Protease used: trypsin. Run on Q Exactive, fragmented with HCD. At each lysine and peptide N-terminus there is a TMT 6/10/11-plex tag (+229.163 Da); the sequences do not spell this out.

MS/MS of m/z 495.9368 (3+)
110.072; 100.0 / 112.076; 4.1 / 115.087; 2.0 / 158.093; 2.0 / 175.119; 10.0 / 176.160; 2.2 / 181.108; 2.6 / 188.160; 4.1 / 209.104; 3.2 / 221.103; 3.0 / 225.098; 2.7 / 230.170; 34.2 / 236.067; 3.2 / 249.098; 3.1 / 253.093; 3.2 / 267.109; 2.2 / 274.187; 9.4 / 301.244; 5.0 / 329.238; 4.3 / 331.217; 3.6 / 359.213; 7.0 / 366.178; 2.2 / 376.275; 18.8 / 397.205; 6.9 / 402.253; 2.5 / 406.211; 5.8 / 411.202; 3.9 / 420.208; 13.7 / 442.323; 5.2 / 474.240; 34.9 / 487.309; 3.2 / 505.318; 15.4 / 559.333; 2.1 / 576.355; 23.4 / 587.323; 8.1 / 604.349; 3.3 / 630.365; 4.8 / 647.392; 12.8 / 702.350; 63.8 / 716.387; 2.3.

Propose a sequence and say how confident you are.
EDIN[Deamidated]HAAEK
Assignment confidence: 99%

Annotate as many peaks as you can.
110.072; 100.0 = imm H / 112.076; 4.1 = n/a / 115.087; 2.0 = n/a / 158.093; 2.0 = n/a / 175.119; 10.0 = n/a / 176.160; 2.2 = n/a / 181.108; 2.6 = internal HA-CO / 188.160; 4.1 = n/a / 209.104; 3.2 = internal HA / 221.103; 3.0 = n/a / 225.098; 2.7 = internal N[Deamidated]H-CO / 230.170; 34.2 = tag ion / 236.067; 3.2 = n/a / 249.098; 3.1 = n/a / 253.093; 3.2 = internal N[Deamidated]H / 267.109; 2.2 = n/a / 274.187; 9.4 = n/a / 301.244; 5.0 = n/a / 329.238; 4.3 = n/a / 331.217; 3.6 = a1 / 359.213; 7.0 = b1 / 366.178; 2.2 = internal IN[Deamidated]H / 376.275; 18.8 = y1 / 397.205; 6.9 = n/a / 402.253; 2.5 = n/a / 406.211; 5.8 = n/a / 411.202; 3.9 = b5-H2O++ / 420.208; 13.7 = b5++ / 442.323; 5.2 = n/a / 474.240; 34.9 = b2 / 487.309; 3.2 = y2-H2O / 505.318; 15.4 = y2 / 559.333; 2.1 = a3 / 576.355; 23.4 = y3 / 587.323; 8.1 = b3 / 604.349; 3.3 = n/a / 630.365; 4.8 = y4-NH3 / 647.392; 12.8 = y4 / 702.350; 63.8 = b4 / 716.387; 2.3 = n/a.

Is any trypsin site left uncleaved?
No site was missed.

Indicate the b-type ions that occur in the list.
b1, b2, b3, b4 and b5.